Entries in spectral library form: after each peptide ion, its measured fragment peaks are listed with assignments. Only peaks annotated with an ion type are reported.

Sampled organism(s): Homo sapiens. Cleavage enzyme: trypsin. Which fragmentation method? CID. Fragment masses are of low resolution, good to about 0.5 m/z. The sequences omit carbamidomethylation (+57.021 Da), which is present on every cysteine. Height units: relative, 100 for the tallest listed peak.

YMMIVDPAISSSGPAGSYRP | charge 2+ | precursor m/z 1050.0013
"426.22","12" (b3)
"511.26","7" (a4)
"539.29","13" (b4)
"579.29","13" (y5)
"610.37","7" (a5)
"638.30","22" (b5)
"747.41","16" (y7)
"753.36","29" (b6)
"754.35","17" (b6+i)
"804.42","22" (y8)
"805.45","10" (y8+i)
"837.67","11" (y17^2)
"891.44","19" (y9)
"892.51","10" (y9+i)
"903.45","12" (b8-H2O)
"921.45","15" (b8)
"922.39","7" (b8+i)
"978.49","28" (y10)
"979.50","19" (y10+i)
"992.83","70" (b19^2)
"1034.54","54" (b9)
"1035.49","43" (b9+i)
"1041.30","12" (precursor-H2O^2)
"1065.53","91" (y11)
"1066.52","47" (y11+i)
"1121.59","12" (b10)
"1122.52","8" (b10+i)
"1178.56","19" (y12)
"1179.64","15" (y12+i)
"1231.65","8" (y13-H2O)
"1232.76","7" (y13-H2O+i)
"1295.69","16" (b12)
"1296.66","9" (b12+i)
"1346.69","100" (y14)
"1347.68","90" (y14+i)
"1352.66","7" (b13)
"1353.70","7" (b13+i)
"1461.74","65" (y15)
"1462.73","57" (y15+i)
"1520.68","9" (b15)
"1521.77","8" (b15+i)
"1560.76","20" (y16)
Chance of being right: 99%

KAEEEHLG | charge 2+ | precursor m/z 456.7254
"189.17","16" (y2)
"200.18","4" (b2)
"311.17","4" (b3-H2O)
"326.20","5" (y3)
"329.22","3" (b3)
"362.82","92" (b6^2)
"419.33","89" (b7^2)
"437.25","8" (y4-H2O)
"447.63","25" (precursor-H2O^2)
"584.31","7" (y5)
"585.17","2" (y5+i)
"587.29","6" (b5)
"695.29","4" (y6-H2O)
"696.38","2" (y6-H2O+i)
"707.38","11" (b6-NH3)
"708.33","4" (b6-NH3+i)
"713.34","19" (y6)
"714.31","6" (y6+i)
"724.36","100" (b6)
"725.35","30" (b6+i)
"784.38","52" (y7)
"785.37","15" (y7+i)
Chance of being right: 99%

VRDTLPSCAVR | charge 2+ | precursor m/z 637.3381
"239.19","15" (b2-NH3)
"274.19","8" (y2)
"371.19","13" (b3)
"455.32","6" (b4-NH3)
"557.37","6" (a5)
"574.42","6" (y5-H2O)
"585.35","20" (b5)
"628.28","100" (precursor-H2O^2)
"672.37","12" (y6-NH3)
"689.41","50" (y6)
"690.42","9" (y6+i)
"802.47","16" (y7)
"903.52","35" (y8)
"904.57","9" (y8+i)
"1000.53","24" (b9)
"1018.55","36" (y9)
"1019.56","6" (y9+i)
"1071.60","10" (a10)
"1099.64","21" (b10)
Chance of being right: 99%